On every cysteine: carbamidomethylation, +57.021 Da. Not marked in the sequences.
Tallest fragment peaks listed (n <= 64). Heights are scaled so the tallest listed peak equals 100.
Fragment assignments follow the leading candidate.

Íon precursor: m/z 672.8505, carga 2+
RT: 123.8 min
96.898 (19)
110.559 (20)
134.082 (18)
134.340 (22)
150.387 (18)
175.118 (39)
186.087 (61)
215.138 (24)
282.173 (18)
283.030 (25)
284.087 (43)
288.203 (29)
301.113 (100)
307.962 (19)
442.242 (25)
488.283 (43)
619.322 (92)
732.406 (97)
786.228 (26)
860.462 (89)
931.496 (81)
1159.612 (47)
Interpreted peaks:
175.118 → y1
288.203 → y2
488.283 → y4
619.322 → y5
732.406 → y6
860.462 → y7
931.496 → y8
1159.612 → y10
186.087 → b2
301.113 → b3
284.087 → b3-17
Peptide call: GQDLAQLMAEIR, 99%
Explained intensity: 76%; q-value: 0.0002; Protein's organism: Sparus aurata; Order not shown by the fragments: G1-Q2, A9-E10

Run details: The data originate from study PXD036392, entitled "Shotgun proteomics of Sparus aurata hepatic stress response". The sample was obtained from Sparus aurata. The enzyme used for digestion was trypsin. Spectrometer: Q Exactive.